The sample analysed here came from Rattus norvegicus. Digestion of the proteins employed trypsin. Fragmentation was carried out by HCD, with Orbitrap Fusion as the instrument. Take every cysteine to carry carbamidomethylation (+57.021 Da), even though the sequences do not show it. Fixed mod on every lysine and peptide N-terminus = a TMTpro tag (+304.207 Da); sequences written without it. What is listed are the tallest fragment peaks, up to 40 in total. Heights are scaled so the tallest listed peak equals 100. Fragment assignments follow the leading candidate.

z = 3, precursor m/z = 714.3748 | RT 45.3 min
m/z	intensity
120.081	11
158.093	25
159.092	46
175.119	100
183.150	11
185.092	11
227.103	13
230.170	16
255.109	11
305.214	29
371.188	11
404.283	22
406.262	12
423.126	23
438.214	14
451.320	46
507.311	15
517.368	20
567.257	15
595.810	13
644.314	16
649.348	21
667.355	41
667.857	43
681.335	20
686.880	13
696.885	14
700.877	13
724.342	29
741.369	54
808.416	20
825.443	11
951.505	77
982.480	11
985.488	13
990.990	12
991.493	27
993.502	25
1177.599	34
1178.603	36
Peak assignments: 175.119 -> y1+, 644.314 -> y5+, 741.369 -> y6+, 371.188 -> y6++, 951.505 -> y8+, 1177.599 -> y10+, 667.355 -> y11++, 406.262 -> b1+, 507.311 -> b2+, 808.416 -> b4+, 595.810 -> b7++, 700.877 -> b9++, 158.093 -> y1-NH3+, 724.342 -> y6-NH3+, 227.103 -> int PE, 438.214 -> int PPGW, 567.257 -> int PPGWE, 159.092 -> immonium W, 305.214 -> intact tag, 667.857 -> y11++ isotope, 1178.603 -> y10+ isotope
Best candidate: TTWDRPEPLPPGWER
Est. probability: 0.99
Formula: C92[13C]7H146N24[15N]2O27; Monoisotopic mass: 2140.1026 Da; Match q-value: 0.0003; Organism: Rattus norvegicus; Order taken from the database: W3-D4, P6-E7, P8-L9, P11-E14